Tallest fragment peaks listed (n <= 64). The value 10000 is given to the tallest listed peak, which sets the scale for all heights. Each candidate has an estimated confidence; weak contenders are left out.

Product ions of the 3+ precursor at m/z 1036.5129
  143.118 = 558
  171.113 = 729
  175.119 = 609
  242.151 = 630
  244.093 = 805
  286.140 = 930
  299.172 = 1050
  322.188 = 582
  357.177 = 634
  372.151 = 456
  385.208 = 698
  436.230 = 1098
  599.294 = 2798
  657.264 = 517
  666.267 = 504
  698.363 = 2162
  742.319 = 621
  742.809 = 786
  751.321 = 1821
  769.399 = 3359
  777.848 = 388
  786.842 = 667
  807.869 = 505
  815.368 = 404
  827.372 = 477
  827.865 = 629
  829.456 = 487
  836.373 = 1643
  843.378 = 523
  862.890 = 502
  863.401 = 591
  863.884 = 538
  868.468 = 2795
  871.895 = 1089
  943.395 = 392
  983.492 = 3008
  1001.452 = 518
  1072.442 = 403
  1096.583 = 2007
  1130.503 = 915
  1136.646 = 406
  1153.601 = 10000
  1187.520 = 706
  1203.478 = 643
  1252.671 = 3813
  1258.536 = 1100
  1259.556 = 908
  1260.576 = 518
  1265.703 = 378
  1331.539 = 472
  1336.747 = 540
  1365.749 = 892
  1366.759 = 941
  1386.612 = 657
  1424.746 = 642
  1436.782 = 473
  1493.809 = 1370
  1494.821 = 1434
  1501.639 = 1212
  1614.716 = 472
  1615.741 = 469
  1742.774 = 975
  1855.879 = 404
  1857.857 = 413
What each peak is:
  175.119 y1
  322.188 y2
  436.230 y3
  599.294 y4
  698.363 y5
  769.399 y6
  385.208 y6²⁺
  868.468 y7
  983.492 y8
  1096.583 y9
  1153.601 y10
  1252.671 y11
  1365.749 y12
  1436.782 y13
  1493.809 y14
  171.113 b2
  299.172 b3
  843.378 b7
  1001.452 b9
  1130.503 b10
  1187.520 b11
  1386.612 b13
  1501.639 b14
  751.321 b14²⁺
  1614.716 b15
  807.869 b15²⁺
  836.373 b16²⁺
  1742.774 b17
  871.895 b17²⁺
  1855.879 b18
  742.319 b14-H2O²⁺
  742.809 b14-NH3²⁺
  827.372 b16-H2O²⁺
  827.865 b16-NH3²⁺
  862.890 b17-H2O²⁺
  143.118 a2
  242.151 internal-LGA
  244.093 internal-QD
  286.140 internal-DLG
  357.177 internal-QDL
  372.151 internal-GAQD
  1366.759 y12 isotope
  1494.821 y14 isotope
Ranking:
* AVQMEFHGTEGAQDLGALVGLDVAVYNFR (prob. 99%)
Matched intensity: 84%
Backbone bonds with an ion: 22 of 28
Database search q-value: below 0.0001
From protein: Cytosol aminopeptidase (pepA, Q6MK58)
Position in protein: 127-155

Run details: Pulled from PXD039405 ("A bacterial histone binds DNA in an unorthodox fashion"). Experimental condition: organism: Bdellovibrio bacteriovorus; material: cells; extract: whole cell extract; method: Q Exactive, HCD, 120 min gradient. Proteins were cut into peptides with trypsin. Fragmentation: HCD.